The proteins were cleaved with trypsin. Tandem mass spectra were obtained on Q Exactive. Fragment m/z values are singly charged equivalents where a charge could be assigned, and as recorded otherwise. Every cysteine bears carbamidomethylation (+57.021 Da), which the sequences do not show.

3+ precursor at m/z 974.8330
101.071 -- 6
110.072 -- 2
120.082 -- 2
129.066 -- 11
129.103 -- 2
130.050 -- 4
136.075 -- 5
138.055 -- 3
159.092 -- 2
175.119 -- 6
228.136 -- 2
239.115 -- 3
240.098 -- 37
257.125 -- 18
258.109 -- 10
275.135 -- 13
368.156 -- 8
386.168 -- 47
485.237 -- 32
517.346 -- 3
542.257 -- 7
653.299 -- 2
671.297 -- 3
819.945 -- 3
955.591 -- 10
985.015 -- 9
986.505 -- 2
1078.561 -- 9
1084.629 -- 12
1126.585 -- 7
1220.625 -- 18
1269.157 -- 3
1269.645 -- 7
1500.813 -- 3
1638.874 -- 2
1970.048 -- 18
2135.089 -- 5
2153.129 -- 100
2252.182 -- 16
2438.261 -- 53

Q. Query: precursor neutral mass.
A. Using (m/z − 1.00728) × 3, the mass is 2921.477 Da.

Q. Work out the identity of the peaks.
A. 101.071 is Imm-Q, 110.072 is Imm-H, 130.050 is b1, 136.075 is Imm-Y, 175.119 is y1, 228.136 is QV internal, 240.098 is b2-H2O, 257.125 is QQ internal, 258.109 is b2, 368.156 is b3-H2O, 386.168 is b3, 485.237 is b4, 517.346 is y4, 542.257 is b5, 653.299 is b6-H2O, 671.297 is b6, 955.591 is y8, 985.015 is y17(2+), 1084.629 is y9, 1126.585 is y20(2+), 1269.157 is y23(2+), 1500.813 is y13, 2135.089 is y19-H2O, 2153.129 is y19, 2252.182 is y20, 2438.261 is y22

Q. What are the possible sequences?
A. [+42.0106]-SQQVGEVPSPYAHSTLDEPVLETIKR
Confidence: 0.99